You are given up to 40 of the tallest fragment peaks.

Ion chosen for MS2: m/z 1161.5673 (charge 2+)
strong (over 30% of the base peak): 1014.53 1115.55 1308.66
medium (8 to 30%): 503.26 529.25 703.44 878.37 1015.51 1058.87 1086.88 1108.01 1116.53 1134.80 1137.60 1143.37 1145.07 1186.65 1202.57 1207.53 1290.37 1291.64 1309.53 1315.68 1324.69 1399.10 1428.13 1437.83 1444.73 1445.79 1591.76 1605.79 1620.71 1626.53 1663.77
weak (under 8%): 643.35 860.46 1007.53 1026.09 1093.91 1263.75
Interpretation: SLAQEMAFEEATPVDSLGGEKI
Confidence: probable, 90%
Molecular formula: C100H160N24O37S | Explained intensity: 63% | Precursor neutral mass: 2321.120 Da
Peak assignments: 503.26 (y5), 703.44 (y7), 1014.53 (y10), 1115.55 (y11), 1186.65 (y12), 1315.68 (y13), 1444.73 (y14), 1591.76 (y15), 1026.09 (y19^2+), 529.25 (b5), 878.37 (b8), 1007.53 (b9), 1207.53 (b11), 1308.66 (b12), 643.35 (b6-NH3), 860.46 (b8-H2O), 1291.64 (b12-NH3), 1015.51 (y10 isotope), 1116.53 (y11 isotope), 1309.53 (b12 isotope), 1445.79 (y14 isotope)

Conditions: The sample material stems from Rattus norvegicus. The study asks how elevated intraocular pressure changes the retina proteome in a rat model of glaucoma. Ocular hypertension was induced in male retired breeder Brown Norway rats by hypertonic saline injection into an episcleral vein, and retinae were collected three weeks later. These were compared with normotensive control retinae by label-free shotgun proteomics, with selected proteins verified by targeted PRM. Conditions of this sample: strain: Brown Norway; material: retina. The proteins had been digested by trypsin. Instrument = LTQ Orbitrap Velos. MS2 resolution: low (0.5 m/z tolerance).